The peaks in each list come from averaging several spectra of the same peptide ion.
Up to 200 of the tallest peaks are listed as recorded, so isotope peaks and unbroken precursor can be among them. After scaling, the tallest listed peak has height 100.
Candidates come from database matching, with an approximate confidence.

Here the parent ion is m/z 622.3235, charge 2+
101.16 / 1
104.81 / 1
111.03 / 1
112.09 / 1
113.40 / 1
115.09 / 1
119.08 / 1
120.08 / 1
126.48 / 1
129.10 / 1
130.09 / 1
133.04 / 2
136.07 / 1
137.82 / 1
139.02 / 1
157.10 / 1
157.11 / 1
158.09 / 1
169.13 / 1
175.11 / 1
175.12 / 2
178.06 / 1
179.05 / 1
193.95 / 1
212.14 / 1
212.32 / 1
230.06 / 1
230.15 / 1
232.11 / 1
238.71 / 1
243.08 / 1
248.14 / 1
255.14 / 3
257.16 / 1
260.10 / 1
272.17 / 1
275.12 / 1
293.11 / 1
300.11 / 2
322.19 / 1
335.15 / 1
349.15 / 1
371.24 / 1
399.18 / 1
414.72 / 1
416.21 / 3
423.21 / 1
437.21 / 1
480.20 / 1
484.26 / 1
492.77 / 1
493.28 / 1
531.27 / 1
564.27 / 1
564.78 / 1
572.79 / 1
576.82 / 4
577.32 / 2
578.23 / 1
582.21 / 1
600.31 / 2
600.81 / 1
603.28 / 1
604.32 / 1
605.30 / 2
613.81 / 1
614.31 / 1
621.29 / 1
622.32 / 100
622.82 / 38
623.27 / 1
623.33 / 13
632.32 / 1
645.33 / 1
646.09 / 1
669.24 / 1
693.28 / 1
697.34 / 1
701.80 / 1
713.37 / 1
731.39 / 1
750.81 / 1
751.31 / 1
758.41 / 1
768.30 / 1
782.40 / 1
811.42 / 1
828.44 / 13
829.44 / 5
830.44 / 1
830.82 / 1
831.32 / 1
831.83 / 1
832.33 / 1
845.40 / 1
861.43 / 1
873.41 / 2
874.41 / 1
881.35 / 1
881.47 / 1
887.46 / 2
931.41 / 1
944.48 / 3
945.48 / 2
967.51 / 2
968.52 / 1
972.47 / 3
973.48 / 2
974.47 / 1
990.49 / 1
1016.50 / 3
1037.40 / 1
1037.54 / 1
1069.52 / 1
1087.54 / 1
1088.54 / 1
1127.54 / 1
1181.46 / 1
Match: VC[Carbamidomethyl]RPVTC[Carbamidomethyl]VPR (secure)
Elemental formula: C51H90N18O14S2; Monoisotopic mass: 1242.6325 Da; Matched intensity: 82%; Residues the ladder does not order: none
Annotation: 622.32 prec++, 622.82 prec++ isotope, 828.44 y7, 623.33 prec++ 2nd isotope, 829.44 y7 isotope, 972.47 b8, 944.48 a8, 416.21 b3, 255.14 y2-NH3, 175.12 y1, 873.41 b7, 945.48 a8 isotope, 973.48 b8 isotope, 133.04 Imm-C(cam), 967.51 y8-NH3, 272.17 y2, 1127.54 y9-NH3, 613.81 prec-NH3++, 260.10 b2, 564.27 y9-NH3++, 632.32 y5, 492.77 y8++, 112.09 Imm-R-NH3, 414.72 y7++, 731.39 y6, 614.31 prec-NH3++ isotope, 484.26 y8-NH3++, 968.52 y8-NH3 isotope, 1069.52 b9, 830.44 y7 2nd isotope, 399.18 b3-NH3, 874.41 b7 isotope, 232.11 a2, 158.09 y1-NH3, 564.78 y9-NH3++ isotope, 157.11 y1-H2O, 572.79 y9++, 437.21 b7++, 845.40 a7, 713.37 b6, 371.24 y3, 974.47 b8 2nd isotope, 531.27 y4, 811.42 y7-NH3, 493.28 y8++ isotope

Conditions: Sample species: Homo sapiens. Fragmented using HCD.